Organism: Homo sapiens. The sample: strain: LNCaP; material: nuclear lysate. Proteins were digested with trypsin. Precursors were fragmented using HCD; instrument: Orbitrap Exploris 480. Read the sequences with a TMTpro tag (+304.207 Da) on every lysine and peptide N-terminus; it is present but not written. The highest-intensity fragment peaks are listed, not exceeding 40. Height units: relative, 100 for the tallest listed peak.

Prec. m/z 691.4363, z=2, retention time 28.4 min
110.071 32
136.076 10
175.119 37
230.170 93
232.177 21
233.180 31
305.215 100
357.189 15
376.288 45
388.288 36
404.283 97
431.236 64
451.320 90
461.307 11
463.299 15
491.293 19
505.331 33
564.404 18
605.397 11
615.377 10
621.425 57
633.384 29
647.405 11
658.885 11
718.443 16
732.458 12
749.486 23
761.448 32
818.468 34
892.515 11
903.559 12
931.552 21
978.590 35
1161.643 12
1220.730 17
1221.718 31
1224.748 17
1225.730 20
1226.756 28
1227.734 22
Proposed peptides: {"VTQQGLK": 0.99}
Mods: only the fixed ones; Monoisotopic mass: 1380.8586 Da; Mass error: -0.4 ppm; Share of listed intensity explained: 53%; Cleavages seen: 6 of 6; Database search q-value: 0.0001; From protein: Fatty acid synthase (FASN, P49327); Taxon: Homo sapiens; Order not fixed by the main ion series: none
Peak identities: 305.22 -> cleaved tag | 376.29 -> a1 | 404.28 -> b1 | 451.32 -> y1 | 505.33 -> b2 | 564.40 -> y2 | 605.40 -> a3 | 615.38 -> b3-H2O | 621.43 -> y3 | 633.38 -> b3 | 732.46 -> y4-NH3 | 749.49 -> y4 | 761.45 -> b4 | 818.47 -> b5 | 903.56 -> a6 | 931.55 -> b6 | 978.59 -> y6